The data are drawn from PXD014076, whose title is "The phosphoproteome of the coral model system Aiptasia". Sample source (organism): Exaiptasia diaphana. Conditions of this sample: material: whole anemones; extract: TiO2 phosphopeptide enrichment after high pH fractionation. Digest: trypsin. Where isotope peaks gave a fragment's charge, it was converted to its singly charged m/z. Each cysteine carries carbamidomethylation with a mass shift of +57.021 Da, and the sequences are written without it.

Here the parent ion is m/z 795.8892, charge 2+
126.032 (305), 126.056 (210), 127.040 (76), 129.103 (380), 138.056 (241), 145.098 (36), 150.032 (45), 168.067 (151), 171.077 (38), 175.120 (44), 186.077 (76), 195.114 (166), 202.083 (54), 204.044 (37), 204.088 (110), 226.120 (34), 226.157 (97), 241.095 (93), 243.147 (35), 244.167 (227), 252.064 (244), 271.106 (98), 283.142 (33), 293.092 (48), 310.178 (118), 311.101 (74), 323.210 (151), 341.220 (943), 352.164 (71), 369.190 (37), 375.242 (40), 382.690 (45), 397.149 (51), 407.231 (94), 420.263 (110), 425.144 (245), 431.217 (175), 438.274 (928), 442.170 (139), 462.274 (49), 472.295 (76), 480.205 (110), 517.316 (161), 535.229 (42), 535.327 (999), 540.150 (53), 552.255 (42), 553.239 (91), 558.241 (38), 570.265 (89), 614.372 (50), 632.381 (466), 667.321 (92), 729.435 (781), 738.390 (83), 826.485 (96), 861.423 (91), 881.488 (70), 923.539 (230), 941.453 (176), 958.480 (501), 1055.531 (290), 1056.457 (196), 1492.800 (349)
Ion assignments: 129.103: y1-18, 195.114: PP internal, 202.083: b2, 226.157: y2-18, 243.147: NK internal, 244.167: y2, 271.106: b3-98, 323.210: y3-18, 341.220: y3, 382.690: b8-98^2+, 420.263: y4-18, 431.217: b9-98^2+, 438.274: y4, 442.170: b5-98, 462.274: y9^2+, 480.205: b9^2+, 535.327: y5, 540.150: b5, 570.265: b6-98, 632.381: y6, 667.321: b7-98, 729.435: y7, 826.485: y8, 861.423: b9-98, 923.539: y9, 958.480: b10-98, 1055.531: b11-98, 1056.457: b10
Top hit: SNS[+79.9663]GNKPPPPPPPPK (0.90); alternatively S[+79.9663]NSGNKPPPPPPPPK (0.10)
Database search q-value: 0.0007